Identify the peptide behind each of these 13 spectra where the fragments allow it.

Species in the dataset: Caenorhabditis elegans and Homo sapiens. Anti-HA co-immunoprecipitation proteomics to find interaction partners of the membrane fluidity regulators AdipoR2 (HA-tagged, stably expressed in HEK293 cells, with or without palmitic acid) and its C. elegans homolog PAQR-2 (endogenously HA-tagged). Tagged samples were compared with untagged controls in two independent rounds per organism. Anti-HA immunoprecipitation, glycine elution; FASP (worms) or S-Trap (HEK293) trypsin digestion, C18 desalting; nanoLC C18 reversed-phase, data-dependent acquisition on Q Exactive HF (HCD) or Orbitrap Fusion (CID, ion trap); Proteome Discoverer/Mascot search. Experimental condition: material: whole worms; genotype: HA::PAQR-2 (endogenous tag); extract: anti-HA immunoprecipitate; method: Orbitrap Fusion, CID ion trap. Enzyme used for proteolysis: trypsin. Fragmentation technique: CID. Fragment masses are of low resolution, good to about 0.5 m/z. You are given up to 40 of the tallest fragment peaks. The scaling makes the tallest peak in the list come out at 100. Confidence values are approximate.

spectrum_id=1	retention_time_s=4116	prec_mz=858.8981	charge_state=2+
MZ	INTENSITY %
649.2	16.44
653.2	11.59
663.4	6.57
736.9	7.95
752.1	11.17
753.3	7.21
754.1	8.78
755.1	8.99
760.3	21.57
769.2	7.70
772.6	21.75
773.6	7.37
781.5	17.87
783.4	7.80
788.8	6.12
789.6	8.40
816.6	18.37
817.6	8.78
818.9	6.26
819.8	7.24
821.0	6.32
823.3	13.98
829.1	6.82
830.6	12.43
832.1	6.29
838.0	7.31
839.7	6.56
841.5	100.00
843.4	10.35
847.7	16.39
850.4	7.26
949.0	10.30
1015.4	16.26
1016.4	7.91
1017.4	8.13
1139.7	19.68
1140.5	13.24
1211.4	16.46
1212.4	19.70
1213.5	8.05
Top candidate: GVYSVGDTWVEDSFR
Match confidence: probable, 90%
Protein: Abnormal cell migration protein 18-like fibronectin type I domain-containing protein (CELE_ZC412.3, A0A1C3NSL5)
Fragment matches: 1211.4 [y10], 830.6 [y14^2+], 653.2 [y5], 752.1 [y6]

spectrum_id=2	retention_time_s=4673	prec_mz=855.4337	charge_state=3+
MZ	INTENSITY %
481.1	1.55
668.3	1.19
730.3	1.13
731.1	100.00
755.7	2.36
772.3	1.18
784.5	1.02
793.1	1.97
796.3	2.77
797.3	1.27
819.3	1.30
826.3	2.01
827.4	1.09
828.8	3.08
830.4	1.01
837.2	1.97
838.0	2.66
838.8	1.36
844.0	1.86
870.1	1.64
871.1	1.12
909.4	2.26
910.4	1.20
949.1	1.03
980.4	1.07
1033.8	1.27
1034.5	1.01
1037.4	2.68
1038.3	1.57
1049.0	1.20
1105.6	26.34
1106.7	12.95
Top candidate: NLQIAQGTPGGLITYGAIDTVNC(mmts)AK
Match confidence: probable, 90%
Protein: Aspartic protease 1 (asp-1, G5EEI4)
Fragment matches: 828.8 [b17^2+], 796.3 [y7], 909.4 [y8], 826.3 [b8], 797.3 [y7 M+1], 910.4 [y8 M+1], 827.4 [b8 M+1]

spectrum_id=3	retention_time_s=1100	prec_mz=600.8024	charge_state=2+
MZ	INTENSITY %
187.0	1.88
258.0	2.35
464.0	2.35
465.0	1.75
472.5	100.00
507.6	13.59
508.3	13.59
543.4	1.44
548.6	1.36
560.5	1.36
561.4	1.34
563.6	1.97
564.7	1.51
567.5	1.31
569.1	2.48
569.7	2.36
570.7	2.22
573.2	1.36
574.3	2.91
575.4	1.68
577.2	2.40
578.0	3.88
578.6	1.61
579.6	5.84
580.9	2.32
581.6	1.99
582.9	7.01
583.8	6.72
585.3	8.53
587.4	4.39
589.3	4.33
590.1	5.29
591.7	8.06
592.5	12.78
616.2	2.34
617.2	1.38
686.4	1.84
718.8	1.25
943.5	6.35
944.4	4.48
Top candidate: DAAPQQNTVTR
Match confidence: confident, 98%
Protein: Abnormal cell migration protein 18-like fibronectin type I domain-containing protein (CELE_T10G3.3, P92020)
Fragment matches: 472.5 [y8^2+], 507.6 [y9^2+], 592.5 [precursor-NH3^2+], 591.7 [precursor-H2O^2+], 943.5 [y8], 590.1 [y5], 944.4 [y8 M+1]

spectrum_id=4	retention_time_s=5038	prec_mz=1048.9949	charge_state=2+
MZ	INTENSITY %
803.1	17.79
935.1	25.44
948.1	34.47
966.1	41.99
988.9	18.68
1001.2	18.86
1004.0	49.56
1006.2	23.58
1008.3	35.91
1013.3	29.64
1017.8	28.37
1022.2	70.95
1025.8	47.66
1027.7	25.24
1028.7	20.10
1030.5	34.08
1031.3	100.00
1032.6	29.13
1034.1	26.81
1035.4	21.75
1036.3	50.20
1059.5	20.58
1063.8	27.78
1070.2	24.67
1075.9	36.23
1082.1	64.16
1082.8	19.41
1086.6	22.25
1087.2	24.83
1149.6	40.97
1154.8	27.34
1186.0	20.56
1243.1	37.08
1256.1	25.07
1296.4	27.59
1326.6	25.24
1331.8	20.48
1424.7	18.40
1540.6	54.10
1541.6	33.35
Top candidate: VEQLSPFPYDLVQQEC(mmts)R
Match confidence: probable, 90%
Protein: 2-oxoglutarate dehydrogenase, mitochondrial (ogdh-1, O61199)
Fragment matches: 1540.6 [y12], 1036.3 [y8], 1541.6 [y12 M+1], 1296.4 [y10], 935.1 [y15^2+]

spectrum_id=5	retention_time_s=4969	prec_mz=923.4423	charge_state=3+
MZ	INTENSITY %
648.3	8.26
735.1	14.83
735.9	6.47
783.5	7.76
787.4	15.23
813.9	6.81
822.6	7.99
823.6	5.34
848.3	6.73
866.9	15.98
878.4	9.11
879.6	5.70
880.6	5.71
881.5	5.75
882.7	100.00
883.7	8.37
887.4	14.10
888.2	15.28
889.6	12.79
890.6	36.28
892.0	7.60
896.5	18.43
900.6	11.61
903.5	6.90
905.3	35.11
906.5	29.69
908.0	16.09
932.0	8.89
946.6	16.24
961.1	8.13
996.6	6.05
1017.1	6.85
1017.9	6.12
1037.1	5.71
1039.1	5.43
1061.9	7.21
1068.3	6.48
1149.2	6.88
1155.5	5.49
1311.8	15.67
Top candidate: M(ox)ADESGIKDLTDPALAEFLSDSDALK
Match confidence: probable, 90%
Protein: Kynureninase (kynu-1, Q18026)
Fragment matches: 1311.8 [b25^2+], 787.4 [b15^2+ or y15-H2O^2+], 887.4 [b17^2+], 878.4 [b17-H2O^2+], 648.3 [y6], 961.1 [y18^2+ or b18^2+], 903.5 [y17^2+], 813.9 [b16-H2O^2+]

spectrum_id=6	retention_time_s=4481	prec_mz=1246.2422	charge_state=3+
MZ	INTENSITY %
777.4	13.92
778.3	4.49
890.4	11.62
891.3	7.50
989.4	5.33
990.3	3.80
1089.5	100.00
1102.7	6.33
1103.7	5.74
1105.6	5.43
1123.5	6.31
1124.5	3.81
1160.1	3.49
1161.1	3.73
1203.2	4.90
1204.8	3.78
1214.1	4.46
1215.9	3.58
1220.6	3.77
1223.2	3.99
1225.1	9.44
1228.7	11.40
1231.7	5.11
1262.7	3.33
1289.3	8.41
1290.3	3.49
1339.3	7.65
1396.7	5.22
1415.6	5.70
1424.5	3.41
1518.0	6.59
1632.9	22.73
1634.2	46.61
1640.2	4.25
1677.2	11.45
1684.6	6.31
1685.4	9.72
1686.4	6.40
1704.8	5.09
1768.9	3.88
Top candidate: TVEEDENEDVEEDSTGIEEKDIELVISQANTTR
Match confidence: probable, 90%
Protein: Nascent polypeptide-associated complex subunit alpha (icd-2, Q86S66)
Fragment matches: 777.4 [y7], 890.4 [y8], 1225.1 [y22^2+], 1289.3 [y23^2+ or b11], 891.3 [y8 M+1], 1518.0 [y27^2+], 989.4 [y9], 1231.7 [y11], 778.3 [y7 M+1], 1768.9 [y31^2+], 990.3 [y9 M+1], 1160.1 [y21^2+]

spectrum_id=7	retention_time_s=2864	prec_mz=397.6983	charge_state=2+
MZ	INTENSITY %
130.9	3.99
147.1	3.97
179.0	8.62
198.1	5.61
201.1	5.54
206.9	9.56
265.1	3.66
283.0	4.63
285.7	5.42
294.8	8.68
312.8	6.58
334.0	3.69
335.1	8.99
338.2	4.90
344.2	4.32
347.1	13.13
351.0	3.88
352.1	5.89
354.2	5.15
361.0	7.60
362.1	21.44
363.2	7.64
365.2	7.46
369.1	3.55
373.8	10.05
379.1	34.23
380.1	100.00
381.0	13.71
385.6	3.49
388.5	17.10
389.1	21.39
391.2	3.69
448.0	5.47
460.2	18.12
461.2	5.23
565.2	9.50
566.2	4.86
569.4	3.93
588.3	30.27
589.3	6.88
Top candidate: GC(mmts)QLSLK
Match confidence: probable, 95%
Protein: Kynureninase (kynu-1, Q18026)
Fragment matches: 588.3 [y5], 460.2 [y4], 388.5 [precursor-H2O^2+], 347.1 [y3], 206.9 [b2], 335.1 [b3], 294.8 [y5^2+], 179.0 [a2], 589.3 [y5 M+1], 448.0 [b4], 461.2 [y4 M+1], 147.1 [y1], 369.1 [y6^2+]

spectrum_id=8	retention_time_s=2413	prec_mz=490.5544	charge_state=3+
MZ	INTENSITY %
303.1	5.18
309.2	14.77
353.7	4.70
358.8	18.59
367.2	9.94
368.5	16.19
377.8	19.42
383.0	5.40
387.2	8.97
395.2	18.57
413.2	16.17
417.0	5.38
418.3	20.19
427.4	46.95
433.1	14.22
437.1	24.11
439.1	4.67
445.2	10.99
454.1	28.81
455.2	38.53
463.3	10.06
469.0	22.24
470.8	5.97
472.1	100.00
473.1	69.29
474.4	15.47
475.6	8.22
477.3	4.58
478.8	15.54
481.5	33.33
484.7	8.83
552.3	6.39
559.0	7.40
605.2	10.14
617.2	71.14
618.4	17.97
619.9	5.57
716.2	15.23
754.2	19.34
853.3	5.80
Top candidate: M(ox)KVETC(mmts)VYSGYK
Match confidence: probable, 90%
Protein: Large ribosomal subunit protein eL24 (rpl-24, O01868)
Fragment matches: 617.2 [y5], 427.4 [b7^2+], 454.1 [y4], 437.1 [y4-NH3], 418.3 [b7-H2O^2+], 377.8 [b6^2+], 754.2 [b6], 358.8 [y6^2+], 618.4 [y5 M+1], 716.2 [y6], 309.2 [y5^2+], 433.1 [y7^2+], 605.2 [b5], 367.2 [y3], 484.7 [precursor-H2O^3+], 552.3 [b9^2+], 853.3 [b7], 303.1 [b5^2+]

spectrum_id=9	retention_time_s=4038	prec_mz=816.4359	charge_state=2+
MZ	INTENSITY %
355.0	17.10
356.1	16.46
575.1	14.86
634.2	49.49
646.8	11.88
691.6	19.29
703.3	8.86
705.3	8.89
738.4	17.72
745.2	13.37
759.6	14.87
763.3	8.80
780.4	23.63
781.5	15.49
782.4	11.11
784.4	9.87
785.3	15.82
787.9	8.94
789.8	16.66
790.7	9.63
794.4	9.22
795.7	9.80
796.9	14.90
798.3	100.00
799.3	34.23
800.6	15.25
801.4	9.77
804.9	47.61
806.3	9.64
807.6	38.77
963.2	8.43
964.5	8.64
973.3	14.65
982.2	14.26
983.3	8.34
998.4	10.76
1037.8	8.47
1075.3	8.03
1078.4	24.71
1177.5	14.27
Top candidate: LLEVVDGM(ox)LATDIAR
Match confidence: confident, 99%
Fragment matches: 807.6 [precursor-H2O^2+], 1078.4 [y10], 759.6 [y7 or y14^2+], 575.1 [y5], 1177.5 [y11], 703.3 [y13^2+], 963.2 [y9]

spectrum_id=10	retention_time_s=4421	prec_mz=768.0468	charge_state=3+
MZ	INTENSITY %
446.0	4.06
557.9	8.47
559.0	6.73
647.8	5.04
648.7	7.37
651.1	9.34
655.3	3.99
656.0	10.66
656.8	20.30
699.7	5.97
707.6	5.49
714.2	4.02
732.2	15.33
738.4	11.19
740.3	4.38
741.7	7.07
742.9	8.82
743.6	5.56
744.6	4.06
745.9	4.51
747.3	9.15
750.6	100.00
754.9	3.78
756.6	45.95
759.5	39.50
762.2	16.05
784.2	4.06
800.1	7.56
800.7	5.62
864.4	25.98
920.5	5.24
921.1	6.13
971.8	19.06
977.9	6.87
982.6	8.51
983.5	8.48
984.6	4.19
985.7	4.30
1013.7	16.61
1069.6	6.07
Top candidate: QC(mmts)ANLQNAIADAEQRGELALK
Match confidence: probable, 90%
Protein: Keratin, type II cytoskeletal 5 (KRT5, P13647)
Fragment matches: 864.4 [y16^2+], 762.2 [precursor-H2O^3+], 651.1 [y12^2+], 742.9 [y14^2+], 557.9 [y10^2+], 800.1 [y15^2+], 707.6 [y13^2+], 920.5 [y17^2+]

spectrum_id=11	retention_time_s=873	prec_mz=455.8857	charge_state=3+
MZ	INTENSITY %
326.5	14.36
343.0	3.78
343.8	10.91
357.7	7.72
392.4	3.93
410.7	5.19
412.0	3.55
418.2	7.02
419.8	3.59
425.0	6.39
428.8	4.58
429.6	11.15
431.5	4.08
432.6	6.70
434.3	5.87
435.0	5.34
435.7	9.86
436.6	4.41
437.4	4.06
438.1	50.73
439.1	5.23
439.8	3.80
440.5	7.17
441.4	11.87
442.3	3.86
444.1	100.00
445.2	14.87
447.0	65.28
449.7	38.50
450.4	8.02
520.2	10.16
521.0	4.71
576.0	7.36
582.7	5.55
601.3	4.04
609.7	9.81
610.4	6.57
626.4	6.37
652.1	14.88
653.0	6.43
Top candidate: NTKQEISEM(ox)NR
Match confidence: probable, 95%
Protein: Keratin, type II cytoskeletal 75 (KRT75, O95678)
Fragment matches: 449.7 [precursor-H2O^3+], 652.1 [y5], 326.5 [y5^2+], 343.8 [b3], 435.7 [y3], 653.0 [y5 M+1]

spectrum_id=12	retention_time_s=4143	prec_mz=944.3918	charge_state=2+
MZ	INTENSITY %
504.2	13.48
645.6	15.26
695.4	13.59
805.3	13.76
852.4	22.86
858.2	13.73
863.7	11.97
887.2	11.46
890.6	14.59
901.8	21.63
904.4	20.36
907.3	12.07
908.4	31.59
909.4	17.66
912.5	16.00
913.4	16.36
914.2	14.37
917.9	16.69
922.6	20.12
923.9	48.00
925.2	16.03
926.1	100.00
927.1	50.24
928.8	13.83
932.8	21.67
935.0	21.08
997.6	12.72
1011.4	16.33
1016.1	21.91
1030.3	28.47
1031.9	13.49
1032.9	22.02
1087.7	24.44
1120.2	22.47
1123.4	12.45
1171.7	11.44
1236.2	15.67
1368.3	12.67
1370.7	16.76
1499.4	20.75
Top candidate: FLQMC(mmts)NEDDEIDLEK
Match confidence: probable, 90%
Protein: 2-oxoglutarate dehydrogenase, mitochondrial (ogdh-1, O61199)
Fragment matches: 1499.4 [y12 or b12], 504.2 [y4], 1368.3 [y11]

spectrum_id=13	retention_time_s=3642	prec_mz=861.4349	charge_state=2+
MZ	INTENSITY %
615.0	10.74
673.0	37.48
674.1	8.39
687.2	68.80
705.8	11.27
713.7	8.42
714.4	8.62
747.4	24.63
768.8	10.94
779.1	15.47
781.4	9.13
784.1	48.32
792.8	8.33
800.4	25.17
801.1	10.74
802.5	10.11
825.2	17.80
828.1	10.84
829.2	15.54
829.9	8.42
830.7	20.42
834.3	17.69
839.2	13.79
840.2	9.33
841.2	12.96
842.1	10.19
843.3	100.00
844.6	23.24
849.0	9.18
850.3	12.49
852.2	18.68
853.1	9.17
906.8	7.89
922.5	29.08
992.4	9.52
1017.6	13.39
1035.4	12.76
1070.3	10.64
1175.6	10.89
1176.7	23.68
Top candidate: FM(ox)ATVENILPM(ox)PQAK
Match confidence: possible, 60%
Alternatives: other [possible, 40%]
Fragment matches: 687.2 [y6], 922.5 [b8], 800.4 [y7], 1035.4 [b9], 714.4 [y13^2+]